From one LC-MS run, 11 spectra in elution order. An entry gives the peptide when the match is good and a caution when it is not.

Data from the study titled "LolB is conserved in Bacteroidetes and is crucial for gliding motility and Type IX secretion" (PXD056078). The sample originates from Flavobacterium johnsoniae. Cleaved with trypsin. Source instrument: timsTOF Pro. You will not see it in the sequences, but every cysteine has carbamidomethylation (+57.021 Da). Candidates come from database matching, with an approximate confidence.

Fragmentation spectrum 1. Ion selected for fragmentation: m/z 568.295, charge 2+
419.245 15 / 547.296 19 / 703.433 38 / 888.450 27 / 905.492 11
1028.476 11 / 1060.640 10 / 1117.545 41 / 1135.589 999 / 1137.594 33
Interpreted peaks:
1135.589 p
703.433 y5
419.245 y3
905.492 y7
Rank 1: TESDKRFPR
Probability correct: 90%

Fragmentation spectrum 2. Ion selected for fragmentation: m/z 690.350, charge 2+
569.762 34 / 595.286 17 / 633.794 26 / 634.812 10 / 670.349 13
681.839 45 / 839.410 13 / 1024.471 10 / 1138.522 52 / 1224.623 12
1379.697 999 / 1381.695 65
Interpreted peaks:
1379.697 p
1138.522 y10
681.839 p-NH3^2
569.762 y10^2
595.286 y5
1024.471 y9
Rank 1: LKNGEKDSEFGR
Probability correct: 90%
Source protein: Polysaccharide export protein (Fjoh_0353, A5FN31)
Taxon: Flavobacterium johnsoniae

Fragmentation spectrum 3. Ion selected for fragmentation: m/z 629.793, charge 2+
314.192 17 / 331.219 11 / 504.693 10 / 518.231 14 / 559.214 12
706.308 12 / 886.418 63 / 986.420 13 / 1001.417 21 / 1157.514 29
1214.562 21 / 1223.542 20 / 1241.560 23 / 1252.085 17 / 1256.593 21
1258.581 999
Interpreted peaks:
1258.581 p
886.418 y6
1157.514 y9
314.192 y2-NH3
518.231 b5-H2O
331.219 y2
Rank 1: TGVDYYNDRR
Probability correct: 90%

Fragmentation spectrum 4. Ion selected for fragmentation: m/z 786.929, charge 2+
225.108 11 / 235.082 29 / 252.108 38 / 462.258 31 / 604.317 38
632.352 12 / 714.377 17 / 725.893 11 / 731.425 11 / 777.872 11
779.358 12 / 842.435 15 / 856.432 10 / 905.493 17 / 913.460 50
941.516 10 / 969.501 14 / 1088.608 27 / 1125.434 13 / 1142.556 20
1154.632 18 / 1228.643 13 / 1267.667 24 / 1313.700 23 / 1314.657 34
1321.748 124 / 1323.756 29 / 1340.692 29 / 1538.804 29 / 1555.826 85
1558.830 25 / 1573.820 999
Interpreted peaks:
1321.748 y13
252.108 b2
462.258 y9-H2O^2
235.082 b2-NH3
842.435 y8
632.352 b6
731.425 b7
941.516 y9
Rank 1: NHPIGIVTHADLASK
Probability correct: 60%

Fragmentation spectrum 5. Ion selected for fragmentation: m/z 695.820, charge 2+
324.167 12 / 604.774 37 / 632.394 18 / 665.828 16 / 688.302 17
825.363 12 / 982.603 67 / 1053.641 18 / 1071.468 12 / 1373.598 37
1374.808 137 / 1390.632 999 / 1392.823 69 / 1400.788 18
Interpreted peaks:
1390.632 p
Rank 1: RFNAFCAEYGR
Probability correct: 60%

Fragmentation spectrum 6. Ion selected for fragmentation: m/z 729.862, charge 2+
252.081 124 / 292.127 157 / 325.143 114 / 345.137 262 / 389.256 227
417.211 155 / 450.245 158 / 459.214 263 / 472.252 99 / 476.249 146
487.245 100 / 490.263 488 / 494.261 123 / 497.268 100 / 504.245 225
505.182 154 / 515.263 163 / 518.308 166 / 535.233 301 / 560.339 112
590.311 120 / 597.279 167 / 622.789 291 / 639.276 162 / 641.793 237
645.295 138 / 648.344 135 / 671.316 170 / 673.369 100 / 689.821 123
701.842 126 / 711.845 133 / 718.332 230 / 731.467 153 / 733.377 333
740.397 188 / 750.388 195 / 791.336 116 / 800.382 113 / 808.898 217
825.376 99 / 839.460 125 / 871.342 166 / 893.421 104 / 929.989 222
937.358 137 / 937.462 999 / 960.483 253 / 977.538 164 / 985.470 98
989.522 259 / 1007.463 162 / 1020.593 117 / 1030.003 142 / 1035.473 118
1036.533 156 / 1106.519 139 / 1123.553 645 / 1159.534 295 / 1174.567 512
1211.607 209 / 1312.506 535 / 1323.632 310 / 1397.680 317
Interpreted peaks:
937.462 y8
1123.553 y10
733.377 y6
504.245 b5-H2O
597.279 y11-NH3^2
1036.533 y9
1106.519 y10-NH3
Rank 1: TFSSVGFSEELQK
Probability correct: 90%
Source protein: Ribosomal RNA large subunit methyltransferase H (rlmH, A5FE53)
Taxon: Flavobacterium johnsoniae

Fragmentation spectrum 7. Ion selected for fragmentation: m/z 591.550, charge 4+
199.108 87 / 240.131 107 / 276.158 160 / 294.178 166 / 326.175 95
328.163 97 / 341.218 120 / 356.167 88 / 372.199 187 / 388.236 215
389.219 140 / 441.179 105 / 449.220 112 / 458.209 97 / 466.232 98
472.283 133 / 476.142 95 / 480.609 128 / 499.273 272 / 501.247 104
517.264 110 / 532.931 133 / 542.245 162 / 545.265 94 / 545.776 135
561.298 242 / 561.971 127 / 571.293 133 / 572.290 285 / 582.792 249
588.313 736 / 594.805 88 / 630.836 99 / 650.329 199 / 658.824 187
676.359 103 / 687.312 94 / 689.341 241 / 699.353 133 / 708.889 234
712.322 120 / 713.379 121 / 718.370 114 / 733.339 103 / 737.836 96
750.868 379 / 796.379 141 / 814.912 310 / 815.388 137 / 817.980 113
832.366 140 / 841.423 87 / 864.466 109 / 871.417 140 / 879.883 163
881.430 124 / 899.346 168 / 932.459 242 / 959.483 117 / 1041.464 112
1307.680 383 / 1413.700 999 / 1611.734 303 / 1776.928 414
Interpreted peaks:
1413.700 y12
588.313 b5
750.868 y13^2
814.912 y14^2
1611.734 y14-NH3
499.273 b4-H2O
932.459 b8-H2O
658.824 y11^2
372.199 b3-NH3
294.178 y2
389.219 b3
571.293 b5-NH3
959.483 y8
718.370 b6-NH3
Rank 1: QFLQAFQSPEVEKAAEHEFK
Probability correct: 90%
Source protein: Lipoprotein (SAMN05444388_11834, A0A1M5VLB3)
Taxon: Flavobacterium johnsoniae

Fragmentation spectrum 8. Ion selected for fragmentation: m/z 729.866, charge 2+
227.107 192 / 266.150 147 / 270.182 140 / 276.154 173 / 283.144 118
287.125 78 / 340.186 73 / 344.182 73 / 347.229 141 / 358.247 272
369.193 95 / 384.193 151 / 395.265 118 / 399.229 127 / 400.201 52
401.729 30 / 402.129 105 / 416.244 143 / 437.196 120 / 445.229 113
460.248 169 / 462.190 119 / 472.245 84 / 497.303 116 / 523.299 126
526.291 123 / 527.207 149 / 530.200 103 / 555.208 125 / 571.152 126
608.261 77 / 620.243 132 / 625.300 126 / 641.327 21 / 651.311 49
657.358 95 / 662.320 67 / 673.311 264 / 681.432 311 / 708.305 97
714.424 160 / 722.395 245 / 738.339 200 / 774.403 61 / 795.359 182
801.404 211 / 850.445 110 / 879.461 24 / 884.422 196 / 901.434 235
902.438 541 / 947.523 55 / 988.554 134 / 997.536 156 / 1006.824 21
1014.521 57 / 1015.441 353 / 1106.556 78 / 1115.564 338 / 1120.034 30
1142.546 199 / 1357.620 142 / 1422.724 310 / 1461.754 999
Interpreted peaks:
1115.564 y9
901.434 y7
347.229 y3
445.229 b4
657.358 y5
344.182 b3
1014.521 y8
Rank 1: LTETLEDFYTVK
Probability correct: 90%
Source protein: Transcriptional regulator, AraC family (SAMN05444388_10156, A0A1M5FQV7)
Taxon: Flavobacterium johnsoniae

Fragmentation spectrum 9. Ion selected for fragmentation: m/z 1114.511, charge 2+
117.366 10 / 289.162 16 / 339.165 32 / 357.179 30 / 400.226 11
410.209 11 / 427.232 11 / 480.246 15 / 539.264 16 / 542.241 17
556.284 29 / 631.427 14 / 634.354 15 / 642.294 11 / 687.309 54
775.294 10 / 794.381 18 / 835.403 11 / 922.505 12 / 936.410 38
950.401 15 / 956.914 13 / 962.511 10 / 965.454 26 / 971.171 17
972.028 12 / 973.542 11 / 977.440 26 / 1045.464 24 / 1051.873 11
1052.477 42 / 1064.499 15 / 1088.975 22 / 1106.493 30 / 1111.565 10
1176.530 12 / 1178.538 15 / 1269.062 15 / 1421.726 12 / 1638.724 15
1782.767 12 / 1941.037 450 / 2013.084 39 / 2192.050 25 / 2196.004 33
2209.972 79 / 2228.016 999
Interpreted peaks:
2228.016 p
687.309 b6
1052.477 y9
936.410 y16^2
339.165 b3-H2O
357.179 b3
965.454 y8
977.440 y17-NH3^2
794.381 y6
289.162 y2
1176.530 b10
1782.767 y15-H2O
410.209 b4-H2O
Rank 1: EQVAQMFDNISGNYDNLNR
Probability correct: 90%
Source protein: Demethylmenaquinone methyltransferase (menG, A0A1M5GM39)
Taxon: Flavobacterium johnsoniae

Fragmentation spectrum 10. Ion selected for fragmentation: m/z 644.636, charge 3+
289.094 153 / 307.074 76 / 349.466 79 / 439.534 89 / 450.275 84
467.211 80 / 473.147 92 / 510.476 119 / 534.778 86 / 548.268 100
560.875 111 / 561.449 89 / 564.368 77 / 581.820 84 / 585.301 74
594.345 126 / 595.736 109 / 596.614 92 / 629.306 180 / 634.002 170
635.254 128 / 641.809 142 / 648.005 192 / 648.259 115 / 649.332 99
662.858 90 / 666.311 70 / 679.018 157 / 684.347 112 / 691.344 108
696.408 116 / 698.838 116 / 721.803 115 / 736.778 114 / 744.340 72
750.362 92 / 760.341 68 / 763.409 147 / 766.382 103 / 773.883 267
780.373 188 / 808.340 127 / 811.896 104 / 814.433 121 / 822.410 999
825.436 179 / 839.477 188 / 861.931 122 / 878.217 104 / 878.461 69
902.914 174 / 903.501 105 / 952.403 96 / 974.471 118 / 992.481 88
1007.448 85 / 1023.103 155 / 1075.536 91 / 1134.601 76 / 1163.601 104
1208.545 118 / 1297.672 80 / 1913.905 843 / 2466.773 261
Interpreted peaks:
822.410 y13^2
773.883 y12^2
839.477 y6
289.094 b3
1163.601 y9-H2O
534.778 y8^2
450.275 y3
Rank 1: GACPSYDLNDFELFRK
Probability correct: 90%
Source protein: Fructokinase (SAMN05444388_11218, A0A1M5TS13)
Taxon: Flavobacterium johnsoniae

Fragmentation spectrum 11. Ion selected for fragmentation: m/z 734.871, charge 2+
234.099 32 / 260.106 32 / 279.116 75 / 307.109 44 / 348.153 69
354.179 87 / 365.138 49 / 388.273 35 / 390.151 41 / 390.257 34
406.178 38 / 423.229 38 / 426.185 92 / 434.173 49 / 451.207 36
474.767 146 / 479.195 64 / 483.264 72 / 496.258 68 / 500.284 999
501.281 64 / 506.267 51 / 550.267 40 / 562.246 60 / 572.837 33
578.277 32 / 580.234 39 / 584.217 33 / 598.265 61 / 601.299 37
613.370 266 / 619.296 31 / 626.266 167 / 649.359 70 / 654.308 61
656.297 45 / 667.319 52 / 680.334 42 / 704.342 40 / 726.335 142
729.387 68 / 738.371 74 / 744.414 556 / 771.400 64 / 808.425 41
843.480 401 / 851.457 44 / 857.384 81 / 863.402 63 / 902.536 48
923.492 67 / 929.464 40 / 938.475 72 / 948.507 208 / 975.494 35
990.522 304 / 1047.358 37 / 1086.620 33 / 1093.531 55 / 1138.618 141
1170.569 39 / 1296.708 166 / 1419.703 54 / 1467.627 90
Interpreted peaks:
500.284 y4
744.414 y6
843.480 y7
613.370 y5
626.266 b5
426.185 internal MFF
354.179 internal PQQ
279.116 internal MF
479.195 b4
Rank 1: AEMFFVMIPQQK
Probability correct: 90%
Source protein: Uncharacterized iron-regulated membrane protein (SAMN05444388_101699, A0A1M5H4S3)
Taxon: Flavobacterium johnsoniae